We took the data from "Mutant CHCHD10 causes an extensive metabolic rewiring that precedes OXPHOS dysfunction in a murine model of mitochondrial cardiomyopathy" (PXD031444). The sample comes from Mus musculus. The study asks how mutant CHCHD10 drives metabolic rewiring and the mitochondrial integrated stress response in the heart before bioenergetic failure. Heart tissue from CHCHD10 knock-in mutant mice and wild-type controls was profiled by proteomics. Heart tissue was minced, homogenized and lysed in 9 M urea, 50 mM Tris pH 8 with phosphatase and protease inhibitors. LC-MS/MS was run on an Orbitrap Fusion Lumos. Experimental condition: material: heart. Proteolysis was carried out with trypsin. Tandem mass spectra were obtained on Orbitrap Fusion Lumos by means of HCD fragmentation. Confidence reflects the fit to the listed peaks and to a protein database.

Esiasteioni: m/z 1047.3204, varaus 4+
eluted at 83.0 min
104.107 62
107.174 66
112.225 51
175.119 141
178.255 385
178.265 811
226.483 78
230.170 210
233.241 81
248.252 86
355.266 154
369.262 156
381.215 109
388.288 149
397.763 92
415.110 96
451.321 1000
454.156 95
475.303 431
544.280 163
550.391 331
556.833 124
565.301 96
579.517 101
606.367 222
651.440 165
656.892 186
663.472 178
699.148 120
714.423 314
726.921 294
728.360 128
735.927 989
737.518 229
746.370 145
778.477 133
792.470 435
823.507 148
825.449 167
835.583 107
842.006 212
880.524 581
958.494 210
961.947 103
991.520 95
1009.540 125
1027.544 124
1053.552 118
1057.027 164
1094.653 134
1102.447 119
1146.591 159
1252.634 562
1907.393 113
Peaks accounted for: 175.119 (y_1 +R), 714.423 (y_6), 958.494 (y_8 +ED), 1053.552 (y_16^2+), 1146.591 (y_17^2+ +W), 1252.634 (y_19^2+ +PD), 737.518 (b_1 +(tmtpro)-K(tmtpro)), 369.262 (b_1^2+), 475.303 (b_3^2+ +PD), 556.833 (b_4^2+ +Y), 606.367 (b_5^2+ +V), 656.892 (b_6^2+ +T), 735.927 (b_8^2+ +TG), 792.470 (b_9^2+ +I), 842.006 (b_10^2+ +V), 1094.653 (b_4-H2O), 726.921 (b_8-H2O^2+)
Candidate: (tmtpro)-K(tmtpro)PDYVTTGIVPDWGDSIEVK(tmtpro)DEDQIQGLR
Estimated probability: 90%
Other possibilities: nothing close
PTMs: a TMTpro tag on the N-terminus, a TMTpro tag on K1 and a TMTpro tag on K20
Chemical formula: C168[13C]21H300N40[15N]6O59
Precursor mass error: +2.6 ppm
Explained intensity: 41%
Bond coverage: 13 of 28
Taxon: Mus musculus